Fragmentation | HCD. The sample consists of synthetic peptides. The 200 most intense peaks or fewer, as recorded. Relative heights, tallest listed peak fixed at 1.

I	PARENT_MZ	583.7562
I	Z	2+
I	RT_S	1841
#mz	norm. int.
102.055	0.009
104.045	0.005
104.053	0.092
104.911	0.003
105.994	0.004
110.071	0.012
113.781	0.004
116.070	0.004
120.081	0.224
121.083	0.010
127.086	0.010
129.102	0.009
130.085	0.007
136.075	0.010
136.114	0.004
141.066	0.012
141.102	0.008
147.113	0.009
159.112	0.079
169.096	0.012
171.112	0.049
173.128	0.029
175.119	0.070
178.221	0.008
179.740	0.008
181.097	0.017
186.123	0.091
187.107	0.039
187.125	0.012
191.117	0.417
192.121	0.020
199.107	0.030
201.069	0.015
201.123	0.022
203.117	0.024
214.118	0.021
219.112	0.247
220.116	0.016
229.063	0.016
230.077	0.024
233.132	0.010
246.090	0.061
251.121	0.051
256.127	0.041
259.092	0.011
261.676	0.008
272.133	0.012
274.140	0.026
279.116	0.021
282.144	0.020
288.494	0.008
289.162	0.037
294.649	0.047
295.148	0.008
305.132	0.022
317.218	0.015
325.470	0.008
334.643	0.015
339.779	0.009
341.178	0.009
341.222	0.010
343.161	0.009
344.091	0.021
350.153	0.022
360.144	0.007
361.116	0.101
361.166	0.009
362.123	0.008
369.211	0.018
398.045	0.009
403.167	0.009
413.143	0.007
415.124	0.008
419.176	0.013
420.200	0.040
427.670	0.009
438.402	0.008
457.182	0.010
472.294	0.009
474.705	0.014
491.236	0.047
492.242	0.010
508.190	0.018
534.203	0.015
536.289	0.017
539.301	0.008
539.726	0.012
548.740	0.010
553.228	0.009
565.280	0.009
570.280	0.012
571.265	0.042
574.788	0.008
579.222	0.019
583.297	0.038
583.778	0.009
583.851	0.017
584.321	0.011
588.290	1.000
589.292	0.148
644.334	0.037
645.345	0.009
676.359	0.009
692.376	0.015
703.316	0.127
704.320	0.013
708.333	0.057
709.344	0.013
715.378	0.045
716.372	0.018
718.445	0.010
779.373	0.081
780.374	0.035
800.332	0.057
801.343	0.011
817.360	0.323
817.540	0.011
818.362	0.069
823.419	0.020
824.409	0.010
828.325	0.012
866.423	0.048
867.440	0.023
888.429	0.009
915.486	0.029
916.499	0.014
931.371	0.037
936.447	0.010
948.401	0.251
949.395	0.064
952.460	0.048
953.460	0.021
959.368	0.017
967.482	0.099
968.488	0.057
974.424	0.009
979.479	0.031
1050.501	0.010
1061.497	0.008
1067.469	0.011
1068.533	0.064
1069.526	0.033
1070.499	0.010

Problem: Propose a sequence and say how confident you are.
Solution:
#1 AFMNDPAMNR (prob. 99%)

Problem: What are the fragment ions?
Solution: y1 = 175.119; y2 = 289.162; y3 = 420.200; y4 = 491.236; y5 = 588.290; y5 2+ = 294.649; y6 = 703.316; y7 = 817.360; y8 = 948.401; y8 2+ = 474.705; b2 = 219.112; b3 = 350.153; b5 = 579.222; y2-NH3 = 272.133; y5-NH3 = 571.265; y7-NH3 = 800.332; y8-NH3 = 931.371; y9-NH3 2+ = 539.726; a2 = 191.117; internal PA-CO = 141.102; internal PA = 169.096; internal ND = 230.077; internal MN = 246.090; internal FM-CO = 251.121; internal FM = 279.116; internal MND = 361.116; immonium M = 104.053; immonium F = 120.081; immonium F M+1 = 121.083; a2 M+1 = 192.121; b2 M+1 = 220.116; y5 2+ M+1 = 295.148; internal MND M+1 = 362.123; y4 M+1 = 492.242; y5 M+1 = 589.292; y6 M+1 = 704.320; y7 M+1 = 818.362

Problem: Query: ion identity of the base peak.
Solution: The signal at m/z 588.290 is annotated y5: the last 5 residues (PAMNR), charge 1+.